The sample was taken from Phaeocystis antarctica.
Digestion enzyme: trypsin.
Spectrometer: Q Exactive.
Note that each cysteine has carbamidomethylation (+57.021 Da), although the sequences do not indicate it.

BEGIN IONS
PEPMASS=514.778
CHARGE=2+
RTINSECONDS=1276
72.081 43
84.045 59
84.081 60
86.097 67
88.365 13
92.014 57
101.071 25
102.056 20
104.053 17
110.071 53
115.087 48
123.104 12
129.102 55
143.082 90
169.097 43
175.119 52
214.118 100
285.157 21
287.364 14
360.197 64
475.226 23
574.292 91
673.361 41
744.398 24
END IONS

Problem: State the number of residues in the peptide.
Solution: A total of 12 residues.

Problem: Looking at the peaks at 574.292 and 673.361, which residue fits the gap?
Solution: Gap 99.069: valine (V), residue mass 99.068.

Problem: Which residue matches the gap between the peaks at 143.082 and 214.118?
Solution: A residue mass of 71.037, that of alanine (A), matches the observed gap of 71.036.

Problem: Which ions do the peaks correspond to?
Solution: 175.119 (y(1) +R), 574.292 (y(6)), 673.361 (y(7) +V), 744.398 (y(8) +A), 143.082 (b(2) +AA), 214.118 (b(3) +A), 285.157 (b(4) +A), 115.087 (a(2)), 72.081 (imm. V), 84.045 (imm. E-H2O), 102.056 (imm. E)

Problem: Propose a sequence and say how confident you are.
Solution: {"AAAAAVGAAAER": "firm"}

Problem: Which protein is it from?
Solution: Uncharacterized protein (PANT1444_LOCUS20712, A0A7S0I4Z1), residues 98 to 109.

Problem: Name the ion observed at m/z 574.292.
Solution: m/z 574.292 is y(6): the last 6 residues (GAAAER), charge 1+.